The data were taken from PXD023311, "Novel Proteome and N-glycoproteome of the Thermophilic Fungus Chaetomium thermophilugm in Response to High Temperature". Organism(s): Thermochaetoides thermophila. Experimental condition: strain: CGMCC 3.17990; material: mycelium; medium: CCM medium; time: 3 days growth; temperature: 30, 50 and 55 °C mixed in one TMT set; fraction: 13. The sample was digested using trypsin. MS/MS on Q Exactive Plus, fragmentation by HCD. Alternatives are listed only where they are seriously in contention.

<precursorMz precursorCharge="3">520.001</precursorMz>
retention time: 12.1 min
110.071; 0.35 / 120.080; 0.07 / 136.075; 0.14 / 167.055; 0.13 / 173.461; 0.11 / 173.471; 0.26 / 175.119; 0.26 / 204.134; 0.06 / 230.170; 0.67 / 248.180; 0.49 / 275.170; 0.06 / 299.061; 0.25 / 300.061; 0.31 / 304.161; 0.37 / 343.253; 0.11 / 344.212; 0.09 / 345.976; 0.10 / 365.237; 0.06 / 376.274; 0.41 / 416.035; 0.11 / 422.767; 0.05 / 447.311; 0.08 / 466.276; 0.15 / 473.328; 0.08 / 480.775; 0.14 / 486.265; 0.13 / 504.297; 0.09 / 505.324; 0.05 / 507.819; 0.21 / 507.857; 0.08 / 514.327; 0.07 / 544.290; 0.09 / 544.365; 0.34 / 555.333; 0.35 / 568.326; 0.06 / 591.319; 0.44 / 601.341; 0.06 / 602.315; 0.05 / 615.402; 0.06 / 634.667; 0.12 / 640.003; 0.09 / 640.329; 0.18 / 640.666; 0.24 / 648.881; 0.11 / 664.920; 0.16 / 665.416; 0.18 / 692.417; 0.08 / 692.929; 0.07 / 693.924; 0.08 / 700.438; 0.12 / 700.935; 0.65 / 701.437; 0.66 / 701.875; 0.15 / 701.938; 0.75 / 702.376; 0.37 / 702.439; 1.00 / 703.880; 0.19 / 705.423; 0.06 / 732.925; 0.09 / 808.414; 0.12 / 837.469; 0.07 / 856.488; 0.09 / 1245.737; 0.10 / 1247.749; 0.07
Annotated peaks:
m/z 376.274: y_1 +K(+229.16)
m/z 447.311: y_2 +A
m/z 544.365: y_3 +P
m/z 507.857: y_5^2 +LK(+229.16)
m/z 344.212: b_1 +(+229.16)-N
m/z 544.290: b_3 +AE
m/z 507.819: b_5^2 +LK(+229.16)
m/z 514.327: precursor-NH3^3
m/z 230.170: cleaved tag
Candidate: (+229.16)-NAELK(+229.16)PAK(+229.16) [90%]
Modified residues: a TMT 6/10/11-plex tag on the N-terminus, a TMT 6/10/11-plex tag on K5 and a TMT 6/10/11-plex tag on K8; Elemental formula: C62[13C]12H127N14[15N]3O18; Monoisotopic mass: 1556.9859 Da; Intensity explained: 16%; Taxon: Chaetomium thermophilum; Residues whose order the peaks leave open: A2-E3, L4-K5